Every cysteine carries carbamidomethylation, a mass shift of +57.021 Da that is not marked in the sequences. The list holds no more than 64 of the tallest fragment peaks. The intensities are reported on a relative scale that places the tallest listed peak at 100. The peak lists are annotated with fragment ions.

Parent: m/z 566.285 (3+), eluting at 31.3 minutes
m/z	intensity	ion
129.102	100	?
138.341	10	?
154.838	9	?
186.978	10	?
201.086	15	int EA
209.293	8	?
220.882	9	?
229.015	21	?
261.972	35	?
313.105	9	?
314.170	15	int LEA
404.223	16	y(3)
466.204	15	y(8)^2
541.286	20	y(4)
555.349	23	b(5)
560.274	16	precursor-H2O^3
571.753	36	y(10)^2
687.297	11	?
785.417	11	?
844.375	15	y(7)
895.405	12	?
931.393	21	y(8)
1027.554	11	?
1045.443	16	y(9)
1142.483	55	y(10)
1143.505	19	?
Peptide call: KLEAIPNSGMDHTQR (90%)
Modifications: none
Monoisotopic mass: 1695.8363 Da
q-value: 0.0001
Protein: Choline transporter-like protein 1 (SLC44A1, Q8WWI5)
Protein positions: 75-89
Precursor neutral mass: 1695.833 Da
Residues whose order the peaks leave open: K1-I5, G9-D11, T13-R15

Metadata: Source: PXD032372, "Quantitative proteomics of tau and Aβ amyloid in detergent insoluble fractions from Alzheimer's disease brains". In terms of species, the sample is from Homo sapiens. The proteins were cleaved with Lys-N. Mass spectrometer Orbitrap Eclipse, fragmentation HCD.